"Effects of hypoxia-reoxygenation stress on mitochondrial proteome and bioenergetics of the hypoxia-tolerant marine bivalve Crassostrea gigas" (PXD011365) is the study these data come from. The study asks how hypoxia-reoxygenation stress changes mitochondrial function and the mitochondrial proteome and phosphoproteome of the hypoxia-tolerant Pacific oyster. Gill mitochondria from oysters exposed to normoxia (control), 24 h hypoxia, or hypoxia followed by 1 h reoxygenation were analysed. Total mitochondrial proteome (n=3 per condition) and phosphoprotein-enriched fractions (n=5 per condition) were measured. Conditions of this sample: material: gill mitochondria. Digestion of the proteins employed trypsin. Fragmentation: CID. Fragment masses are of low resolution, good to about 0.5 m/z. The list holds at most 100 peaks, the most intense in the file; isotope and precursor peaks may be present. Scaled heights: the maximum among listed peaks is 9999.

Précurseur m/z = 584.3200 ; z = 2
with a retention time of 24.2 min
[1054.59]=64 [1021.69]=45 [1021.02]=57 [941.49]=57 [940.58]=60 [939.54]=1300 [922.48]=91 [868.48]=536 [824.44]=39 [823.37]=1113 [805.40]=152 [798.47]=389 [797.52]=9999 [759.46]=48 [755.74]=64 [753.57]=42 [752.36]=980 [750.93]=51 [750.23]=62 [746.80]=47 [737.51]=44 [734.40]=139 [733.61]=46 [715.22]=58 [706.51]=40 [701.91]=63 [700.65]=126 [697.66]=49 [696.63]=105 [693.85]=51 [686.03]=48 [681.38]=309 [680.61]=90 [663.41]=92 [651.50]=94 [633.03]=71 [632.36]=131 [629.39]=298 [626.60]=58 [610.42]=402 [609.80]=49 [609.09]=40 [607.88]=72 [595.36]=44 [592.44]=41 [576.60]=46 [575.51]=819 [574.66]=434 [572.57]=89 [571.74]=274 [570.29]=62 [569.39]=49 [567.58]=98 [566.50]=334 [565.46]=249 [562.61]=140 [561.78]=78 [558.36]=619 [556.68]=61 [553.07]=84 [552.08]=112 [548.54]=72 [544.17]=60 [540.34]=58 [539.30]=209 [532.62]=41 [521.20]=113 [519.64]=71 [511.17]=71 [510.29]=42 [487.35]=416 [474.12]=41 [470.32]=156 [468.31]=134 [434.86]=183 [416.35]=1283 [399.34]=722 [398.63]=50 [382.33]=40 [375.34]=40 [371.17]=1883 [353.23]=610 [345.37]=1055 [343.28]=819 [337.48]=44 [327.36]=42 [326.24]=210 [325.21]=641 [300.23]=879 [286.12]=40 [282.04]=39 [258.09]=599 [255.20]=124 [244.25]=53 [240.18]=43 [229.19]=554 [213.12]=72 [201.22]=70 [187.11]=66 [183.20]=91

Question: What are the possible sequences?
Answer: LDAAPAAAAAPTK
Probability correct: 0.99

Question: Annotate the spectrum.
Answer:
b2	229.19
b3	300.23
a4	343.28
y3	345.37
b4-H2O	353.23
b4	371.17
y4	416.35
y5	487.35
b6	539.30
y6	558.36
p-H2O^2	575.51
b7	610.42
y7	629.39
b8	681.38
b9	752.36
y9	797.52
y9 M+1	798.47
b10	823.37
b10 M+1	824.44
y10	868.48
y11	939.54
y11 M+1	940.58

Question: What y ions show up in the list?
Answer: y3, y4, y5, y6, y7, y9, y10 and y11.

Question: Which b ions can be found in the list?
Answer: b2, b3, b4, b6, b7, b8, b9 and b10.

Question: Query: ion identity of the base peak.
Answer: The signal at m/z 797.52 corresponds to y9, namely the last 9 residues (PAAAAAPTK), charge 1+.